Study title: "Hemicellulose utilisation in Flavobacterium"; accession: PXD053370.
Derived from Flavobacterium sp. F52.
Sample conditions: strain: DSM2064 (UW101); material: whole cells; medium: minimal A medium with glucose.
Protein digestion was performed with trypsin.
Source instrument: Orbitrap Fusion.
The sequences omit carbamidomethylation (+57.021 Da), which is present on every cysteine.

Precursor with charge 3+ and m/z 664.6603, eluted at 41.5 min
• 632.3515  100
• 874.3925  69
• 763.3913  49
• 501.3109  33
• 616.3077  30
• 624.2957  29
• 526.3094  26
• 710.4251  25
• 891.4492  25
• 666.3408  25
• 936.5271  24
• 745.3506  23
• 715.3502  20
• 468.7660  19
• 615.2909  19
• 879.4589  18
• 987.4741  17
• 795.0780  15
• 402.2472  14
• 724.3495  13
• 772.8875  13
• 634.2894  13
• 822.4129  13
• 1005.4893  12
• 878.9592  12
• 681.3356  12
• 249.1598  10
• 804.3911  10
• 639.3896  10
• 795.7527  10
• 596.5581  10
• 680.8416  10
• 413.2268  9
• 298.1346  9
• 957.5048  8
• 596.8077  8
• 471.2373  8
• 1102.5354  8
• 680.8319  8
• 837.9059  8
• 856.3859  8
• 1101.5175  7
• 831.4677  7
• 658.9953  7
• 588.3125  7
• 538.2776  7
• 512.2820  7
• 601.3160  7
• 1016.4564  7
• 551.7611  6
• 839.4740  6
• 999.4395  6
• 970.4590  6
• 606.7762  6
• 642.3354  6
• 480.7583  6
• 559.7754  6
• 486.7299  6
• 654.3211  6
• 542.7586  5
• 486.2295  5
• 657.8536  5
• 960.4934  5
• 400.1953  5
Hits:
- KGMEGLEEINQMMVNLR (confidence 0.99)
Modified residues: none
Calculated mass: 1990.9638 Da
Precursor mass error: -2.4 ppm
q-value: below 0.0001
Residues whose order the peaks leave open: K1-L6, N15-R17
Identified fragments:
• 632.3515  100 (y5)
• 874.3925  69 (b8)
• 763.3913  49 (y6)
• 501.3109  33 (y4)
• 616.3077  30 (b6)
• 624.2957  29 (?)
• 526.3094  26 (?)
• 710.4251  25 (?)
• 891.4492  25 (y7)
• 666.3408  25 (?)
• 936.5271  24 (?)
• 745.3506  23 (b7)
• 715.3502  20 (?)
• 468.7660  19 (?)
• 615.2909  19 (b11^2+)
• 879.4589  18 (?)
• 987.4741  17 (b9)
• 795.0780  15 (?)
• 402.2472  14 (y3)
• 724.3495  13 (?)
• 772.8875  13 (?)
• 634.2894  13 (?)
• 822.4129  13 (?)
• 1005.4893  12 (y8)
• 878.9592  12 (?)
• 681.3356  12 (?)
• 249.1598  10 (?)
• 804.3911  10 (?)
• 639.3896  10 (?)
• 795.7527  10 (?)
• 596.5581  10 (?)
• 680.8416  10 (?)
• 413.2268  9 (?)
• 298.1346  9 (?)
• 957.5048  8 (?)
• 596.8077  8 (?)
• 471.2373  8 (?)
• 1102.5354  8 (?)
• 680.8319  8 (?)
• 837.9059  8 (?)
• 856.3859  8 (b8-H2O)
• 1101.5175  7 (b10)
• 831.4677  7 (?)
• 658.9953  7 (?)
• 588.3125  7 (a6)
• 538.2776  7 (?)
• 512.2820  7 (?)
• 601.3160  7 (?)
• 1016.4564  7 (?)
• 551.7611  6 (?)
• 839.4740  6 (?)
• 999.4395  6 (?)
• 970.4590  6 (?)
• 606.7762  6 (b11-NH3^2+)
• 642.3354  6 (?)
• 480.7583  6 (?)
• 559.7754  6 (?)
• 486.7299  6 (?)
• 654.3211  6 (?)
• 542.7586  5 (?)
• 486.2295  5 (?)
• 657.8536  5 (?)
• 960.4934  5 (?)
• 400.1953  5 (?)